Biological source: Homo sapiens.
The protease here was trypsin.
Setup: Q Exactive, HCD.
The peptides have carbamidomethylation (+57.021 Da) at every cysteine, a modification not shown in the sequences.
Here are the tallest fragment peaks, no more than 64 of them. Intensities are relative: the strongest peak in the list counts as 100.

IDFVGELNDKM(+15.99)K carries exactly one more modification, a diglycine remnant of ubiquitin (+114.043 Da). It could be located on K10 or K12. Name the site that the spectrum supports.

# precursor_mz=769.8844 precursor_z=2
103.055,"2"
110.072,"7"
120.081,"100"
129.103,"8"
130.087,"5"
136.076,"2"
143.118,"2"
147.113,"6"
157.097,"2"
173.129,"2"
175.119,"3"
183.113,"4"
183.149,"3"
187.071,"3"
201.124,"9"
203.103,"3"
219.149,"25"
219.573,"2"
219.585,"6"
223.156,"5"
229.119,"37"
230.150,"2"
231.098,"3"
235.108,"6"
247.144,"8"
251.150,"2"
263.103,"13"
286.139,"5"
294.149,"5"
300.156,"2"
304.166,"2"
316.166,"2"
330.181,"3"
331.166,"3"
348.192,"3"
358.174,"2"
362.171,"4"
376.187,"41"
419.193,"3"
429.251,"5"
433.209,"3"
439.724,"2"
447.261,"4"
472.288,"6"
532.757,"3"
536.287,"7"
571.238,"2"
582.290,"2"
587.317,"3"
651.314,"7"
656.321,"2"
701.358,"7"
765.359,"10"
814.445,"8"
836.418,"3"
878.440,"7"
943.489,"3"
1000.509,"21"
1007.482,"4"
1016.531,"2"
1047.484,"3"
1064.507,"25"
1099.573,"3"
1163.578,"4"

The assignment to K10 agrees with y1 at 147.113 and y2 at 294.149, while the assignment to K12 does not. The modified residue is K10: IDFVGELNDK(+114.04)M(+15.99)K.

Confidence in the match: 99%
Assignments:
y1: 147.113
y2: 294.149
y3: 536.287
y4: 651.314
y5: 765.359
y6: 878.440
y6^2: 439.724
y7: 1007.482
y8: 1064.507
y8^2: 532.757
y9: 1163.578
y9^2: 582.290
b2: 229.119
b3: 376.187
y1-H2O: 129.103
y1-NH3: 130.087
y2-CH4SO: 230.150
y3-CH4SO: 472.288
y4-CH4SO: 587.317
y5-CH4SO: 701.358
y6-CH4SO: 814.445
y7-CH4SO: 943.489
y8-CH4SO: 1000.509
y8-NH3: 1047.484
y9-CH4SO: 1099.573
b3-H2O: 358.174
a2: 201.124
a3: 348.192
int(VG): 157.097
int(GE): 187.071
int(FV-CO): 219.149
int(DF-CO): 235.108
int(FV): 247.144
int(DF): 263.103
int(VGE): 286.139
int(GEL): 300.156
int(FVG): 304.166
int(DFV): 362.171
int(DFVG): 419.193
int(FVGE): 433.209
Imm-F: 120.081